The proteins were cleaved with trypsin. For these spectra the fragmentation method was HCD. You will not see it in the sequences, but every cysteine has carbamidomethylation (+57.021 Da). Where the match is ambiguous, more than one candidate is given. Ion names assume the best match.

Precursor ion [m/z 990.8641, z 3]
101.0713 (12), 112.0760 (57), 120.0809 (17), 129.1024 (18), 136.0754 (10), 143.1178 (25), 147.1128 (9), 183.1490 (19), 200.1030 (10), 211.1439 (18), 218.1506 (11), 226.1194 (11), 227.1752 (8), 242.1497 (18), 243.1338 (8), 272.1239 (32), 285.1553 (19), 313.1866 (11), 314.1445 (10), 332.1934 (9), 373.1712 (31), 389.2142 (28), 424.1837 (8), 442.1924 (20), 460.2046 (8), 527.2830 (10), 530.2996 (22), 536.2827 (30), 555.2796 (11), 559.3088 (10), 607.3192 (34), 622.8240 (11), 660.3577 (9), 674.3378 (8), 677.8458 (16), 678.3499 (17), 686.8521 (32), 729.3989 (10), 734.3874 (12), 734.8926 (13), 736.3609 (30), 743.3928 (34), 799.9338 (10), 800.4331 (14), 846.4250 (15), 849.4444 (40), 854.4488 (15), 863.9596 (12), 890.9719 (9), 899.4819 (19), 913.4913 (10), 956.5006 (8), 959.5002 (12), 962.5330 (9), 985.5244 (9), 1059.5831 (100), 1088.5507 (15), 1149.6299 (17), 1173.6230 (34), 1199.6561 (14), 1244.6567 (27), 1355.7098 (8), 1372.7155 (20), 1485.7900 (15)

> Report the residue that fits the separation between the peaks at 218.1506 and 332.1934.
Subtraction gives 114.0428, which matches the residue mass of asparagine (N) (114.0429).

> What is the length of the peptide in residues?
27 amino acid residues.

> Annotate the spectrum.
147.1128 is y1, 218.1506 is y2, 332.1934 is y3, 389.2142 is y4, 536.2827 is y5, 607.3192 is y6, 736.3609 is y7, 849.4444 is y8, 962.5330 is y9, 1059.5831 is y10, 530.2996 is y10²⁺, 1173.6230 is y11, 622.8240 is b11²⁺, 686.8521 is b12²⁺, 1485.7900 is b13, 743.3928 is b13²⁺, 799.9338 is b14²⁺, 863.9596 is b15²⁺, 899.4819 is b16²⁺, 956.5006 is b17²⁺, 129.1024 is y1-H2O, 1355.7098 is y13-NH3, 677.8458 is b12-H2O²⁺, 734.3874 is b13-H2O²⁺, 890.9719 is b16-NH3²⁺, 143.1178 is a1, 183.1490 is internal PI-CO, 200.1030 is internal QA, 211.1439 is internal PI, 227.1752 is internal LL, 242.1497 is internal QL, 243.1338 is internal EL, 313.1866 is internal LQA, 314.1445 is internal QAN, 101.0713 is imm. Q, 120.0809 is imm. F, 678.3499 is b12-H2O²⁺ iso1, 734.8926 is b13-H2O²⁺ iso1, 800.4331 is b14²⁺ iso1

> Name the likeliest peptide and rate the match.
  [+42.0106]-KDTSITGELEKQLLQANPILEAFGNAK [95%]